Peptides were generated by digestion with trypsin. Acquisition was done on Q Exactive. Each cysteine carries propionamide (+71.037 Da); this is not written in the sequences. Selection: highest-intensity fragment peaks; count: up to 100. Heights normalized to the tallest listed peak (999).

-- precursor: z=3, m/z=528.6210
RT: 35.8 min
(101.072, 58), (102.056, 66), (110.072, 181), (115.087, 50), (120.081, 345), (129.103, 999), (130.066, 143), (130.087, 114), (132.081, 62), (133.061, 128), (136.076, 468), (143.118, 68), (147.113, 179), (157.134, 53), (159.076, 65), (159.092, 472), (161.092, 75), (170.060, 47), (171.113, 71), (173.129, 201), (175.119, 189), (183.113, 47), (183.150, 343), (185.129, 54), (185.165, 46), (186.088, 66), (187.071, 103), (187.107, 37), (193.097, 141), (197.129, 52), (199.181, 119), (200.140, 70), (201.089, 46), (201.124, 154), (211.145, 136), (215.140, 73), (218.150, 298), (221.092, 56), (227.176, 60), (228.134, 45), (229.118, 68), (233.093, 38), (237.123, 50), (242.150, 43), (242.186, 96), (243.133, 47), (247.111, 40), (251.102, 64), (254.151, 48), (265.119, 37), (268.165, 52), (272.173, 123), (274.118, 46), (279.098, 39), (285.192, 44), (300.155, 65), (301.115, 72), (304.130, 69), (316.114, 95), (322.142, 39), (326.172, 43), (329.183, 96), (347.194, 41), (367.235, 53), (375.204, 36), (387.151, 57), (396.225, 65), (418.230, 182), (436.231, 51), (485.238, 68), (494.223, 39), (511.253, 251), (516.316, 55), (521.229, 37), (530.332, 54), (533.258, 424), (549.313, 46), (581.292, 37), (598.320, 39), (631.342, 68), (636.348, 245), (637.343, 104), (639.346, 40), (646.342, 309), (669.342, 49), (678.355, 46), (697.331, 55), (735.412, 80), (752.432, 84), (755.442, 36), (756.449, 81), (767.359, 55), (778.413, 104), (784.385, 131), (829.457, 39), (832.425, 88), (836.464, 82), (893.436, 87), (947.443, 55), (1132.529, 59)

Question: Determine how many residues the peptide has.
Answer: Its length is 14 residues.

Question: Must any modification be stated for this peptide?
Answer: No, there is none to report.

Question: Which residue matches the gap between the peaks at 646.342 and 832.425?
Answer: The difference is 186.083, which corresponds to tryptophan (W), residue mass 186.079.

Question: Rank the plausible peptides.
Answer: LKPIGQDWLDAEAK, probability 0.99

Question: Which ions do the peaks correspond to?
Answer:
y1-H2O 129.103
immonium W 159.092
y5 533.258
y6 646.342
y2 218.150
int(PIGQD) 511.253
y4 418.230
y1 147.113
y2-NH3 201.124
y1-NH3 130.087
b2 242.186
y3-H2O 329.183
int(DAE) 316.114
y7 832.425
b7 752.432
b7-NH3 735.412
int(GQD) 301.115
y2-H2O 200.140
immonium E 102.056
int(PIGQ) 396.225
int(LDA) 300.155
y10 1132.529
immonium Q 101.072
int(DAEA) 387.151
int(PIGQDW) 697.331
y8 947.443
int(PIG) 268.165
y3 347.194
Likely interfering peptide: GYTVSIFNR, 2+, precursor 528.78. Ions: y1 175.119, b2 221.092, b3 322.142, y3 436.231, y4 549.313, y5 636.348, y7 836.464